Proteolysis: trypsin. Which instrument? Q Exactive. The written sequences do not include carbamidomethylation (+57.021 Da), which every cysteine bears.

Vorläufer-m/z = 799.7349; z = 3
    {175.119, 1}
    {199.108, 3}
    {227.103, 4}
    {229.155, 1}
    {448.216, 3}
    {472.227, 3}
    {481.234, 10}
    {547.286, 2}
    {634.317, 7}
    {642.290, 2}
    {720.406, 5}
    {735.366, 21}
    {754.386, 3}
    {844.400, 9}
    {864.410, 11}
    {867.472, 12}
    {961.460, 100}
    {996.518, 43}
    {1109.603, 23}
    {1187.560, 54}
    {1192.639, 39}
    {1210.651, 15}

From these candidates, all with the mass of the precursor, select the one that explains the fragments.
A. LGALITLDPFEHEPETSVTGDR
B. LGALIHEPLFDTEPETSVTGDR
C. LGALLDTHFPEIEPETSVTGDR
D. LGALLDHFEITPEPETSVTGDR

Selected: D, LGALLDHFEITPEPETSVTGDR. Series b and y, matched ions: 8 for A, 8 for B, 8 for C and 14 for D.

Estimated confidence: 99%
What each peak is: y1 at 175.119; internal-TP at 199.108; internal-PE at 227.103; y4 at 448.216; y9-18^2 at 472.227; y9^2 at 481.234; y5 at 547.286; y6 at 634.317; b7 at 720.406; y7 at 735.366; y8 at 864.410; b8 at 867.472; y9 at 961.460; b9 at 996.518; b10 at 1109.603; y11 at 1187.560; b11-18 at 1192.639; b11 at 1210.651